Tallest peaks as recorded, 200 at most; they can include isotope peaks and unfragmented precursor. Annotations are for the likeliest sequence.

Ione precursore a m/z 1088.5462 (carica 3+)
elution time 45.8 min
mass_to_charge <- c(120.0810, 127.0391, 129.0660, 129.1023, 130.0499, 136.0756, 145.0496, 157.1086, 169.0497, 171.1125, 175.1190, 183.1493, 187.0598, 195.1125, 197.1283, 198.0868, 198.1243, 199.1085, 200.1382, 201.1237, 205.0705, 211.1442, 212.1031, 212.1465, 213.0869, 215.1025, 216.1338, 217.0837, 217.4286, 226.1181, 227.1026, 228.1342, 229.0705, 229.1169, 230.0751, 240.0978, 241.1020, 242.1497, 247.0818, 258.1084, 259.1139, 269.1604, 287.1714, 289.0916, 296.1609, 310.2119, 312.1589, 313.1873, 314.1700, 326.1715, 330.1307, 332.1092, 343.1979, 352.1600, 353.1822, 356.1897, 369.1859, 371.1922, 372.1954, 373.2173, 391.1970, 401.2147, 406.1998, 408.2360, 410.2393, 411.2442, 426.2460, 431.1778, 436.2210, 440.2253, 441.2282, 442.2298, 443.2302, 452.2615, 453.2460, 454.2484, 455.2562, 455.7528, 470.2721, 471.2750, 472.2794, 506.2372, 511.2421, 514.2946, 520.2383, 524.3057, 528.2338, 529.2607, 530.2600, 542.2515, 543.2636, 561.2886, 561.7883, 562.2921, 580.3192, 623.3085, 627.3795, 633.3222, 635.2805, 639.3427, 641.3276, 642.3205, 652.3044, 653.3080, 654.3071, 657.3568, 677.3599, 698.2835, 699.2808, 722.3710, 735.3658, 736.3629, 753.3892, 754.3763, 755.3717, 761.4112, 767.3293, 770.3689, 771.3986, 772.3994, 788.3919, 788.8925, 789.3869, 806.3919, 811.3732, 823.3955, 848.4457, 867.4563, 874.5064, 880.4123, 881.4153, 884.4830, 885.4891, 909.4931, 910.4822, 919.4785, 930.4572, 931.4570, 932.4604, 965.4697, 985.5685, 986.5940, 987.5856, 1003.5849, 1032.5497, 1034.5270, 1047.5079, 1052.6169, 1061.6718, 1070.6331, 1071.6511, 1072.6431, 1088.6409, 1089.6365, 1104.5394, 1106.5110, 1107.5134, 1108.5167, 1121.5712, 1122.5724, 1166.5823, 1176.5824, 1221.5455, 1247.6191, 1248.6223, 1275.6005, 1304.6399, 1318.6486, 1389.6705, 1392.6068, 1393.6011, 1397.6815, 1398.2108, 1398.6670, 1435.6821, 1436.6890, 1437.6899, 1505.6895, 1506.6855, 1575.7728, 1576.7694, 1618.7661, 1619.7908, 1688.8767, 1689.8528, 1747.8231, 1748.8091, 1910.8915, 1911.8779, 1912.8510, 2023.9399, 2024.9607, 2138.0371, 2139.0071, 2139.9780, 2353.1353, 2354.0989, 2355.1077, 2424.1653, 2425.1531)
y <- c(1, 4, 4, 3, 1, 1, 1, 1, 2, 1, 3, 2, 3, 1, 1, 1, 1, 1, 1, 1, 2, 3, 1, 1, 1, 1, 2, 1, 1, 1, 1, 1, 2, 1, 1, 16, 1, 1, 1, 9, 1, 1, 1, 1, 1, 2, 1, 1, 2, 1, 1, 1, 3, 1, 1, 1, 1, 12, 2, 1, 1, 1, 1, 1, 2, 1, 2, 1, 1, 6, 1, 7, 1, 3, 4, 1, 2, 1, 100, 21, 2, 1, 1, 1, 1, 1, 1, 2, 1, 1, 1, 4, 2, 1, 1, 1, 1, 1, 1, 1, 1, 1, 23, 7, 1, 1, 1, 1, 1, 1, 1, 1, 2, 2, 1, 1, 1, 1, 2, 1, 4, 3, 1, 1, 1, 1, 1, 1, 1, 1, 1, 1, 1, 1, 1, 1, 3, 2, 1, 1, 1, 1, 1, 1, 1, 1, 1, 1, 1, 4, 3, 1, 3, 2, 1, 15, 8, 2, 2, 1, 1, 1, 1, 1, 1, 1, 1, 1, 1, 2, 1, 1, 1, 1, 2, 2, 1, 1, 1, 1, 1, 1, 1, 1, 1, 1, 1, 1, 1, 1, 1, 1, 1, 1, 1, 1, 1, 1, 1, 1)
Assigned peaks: 175.12 is y1 | 373.22 is y3 | 470.27 is y4 | 753.39 is y7 | 909.49 is y8 | 1121.57 is y10 | 561.29 is y10²⁺ | 1575.77 is y14 | 788.39 is y14²⁺ | 130.05 is b1 | 258.11 is b2 | 371.19 is b3 | 442.23 is b4 | 529.26 is b5 | 657.36 is b6 | 771.40 is b7 | 884.48 is b8 | 1176.58 is b10 | 1304.64 is b23²⁺ | 1397.68 is b25²⁺ | 157.11 is y1-H2O | 356.19 is y3-NH3 | 452.26 is y4-H2O | 453.25 is y4-NH3 | 1104.54 is y10-NH3 | 240.10 is b2-H2O | 353.18 is b3-H2O | 639.34 is b6-H2O | 754.38 is b7-NH3 | 867.46 is b8-NH3 | 1247.62 is b22-NH3²⁺ | 343.20 is a3 | 171.11 is LG internal | 195.11 is PP internal | 198.12 is SK-H2O internal | 199.11 is PT internal | 200.14 is NI-CO internal | 201.12 is LD-CO internal | 213.09 is DP internal | 216.13 is SK internal | 227.10 is PE internal | 228.13 is NI internal | 229.12 is LD internal | 230.08 is ND internal | 242.15 is QI internal | 269.16 is ASK-H2O internal | 287.17 is ASK internal | 296.16 is PPT internal | 313.19 is QIA internal | 326.17 is LDP internal | 369.19 is PDR internal | 391.20 is NIY internal | 401.21 is ASKN internal | 406.20 is IYE internal | 440.23 is DRPA internal | 520.24 is NIYE internal | 652.30 is PDRPAD internal | 136.08 is imm Y | 241.10 is b2-H2O 13C | 259.11 is b2 13C | 372.20 is b3 13C | 441.23 is DRPA internal 13C | 443.23 is b4 13C | 454.25 is y4-NH3 13C | 471.28 is y4 13C | 472.28 is y4 13C2 | 530.26 is b5 13C | 561.79 is y10²⁺ 13C | 562.29 is y10²⁺ 13C2 | 653.31 is PDRPAD internal 13C | 654.31 is PDRPAD internal 13C2 | 772.40 is b7 13C | 788.89 is y14²⁺ 13C | 789.39 is y14²⁺ 13C2 | 885.49 is b8 13C | 1122.57 is y10 13C | 1576.77 is y14 13C
Match: (ac)-SQIASKNIYELLGNDPELDPDRPADPPTR
Estimated confidence: probable, 90%
Alternative assignments: none
Elemental formula: C141H223N39O50
Calculated mass: 3262.6106 Da
Share of listed intensity explained: 65%
Cleavages seen: 17 of 28
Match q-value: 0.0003
Source protein: Hyaluronan/mRNA-binding protein domain-containing protein (AA0117_g3783, A0A177DUY8)
Measured neutral mass: 3262.617 Da
Order not fixed by the main ion series: Y9-E10, L11-D15, P16-D19, P20-D21, A24-D25, P27-T28

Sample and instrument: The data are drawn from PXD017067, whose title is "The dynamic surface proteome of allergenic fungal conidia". Experimental condition: organism: Alternaria alternata; material: resting conidia. Protease for the digest: trypsin. MS instrument: Q Exactive.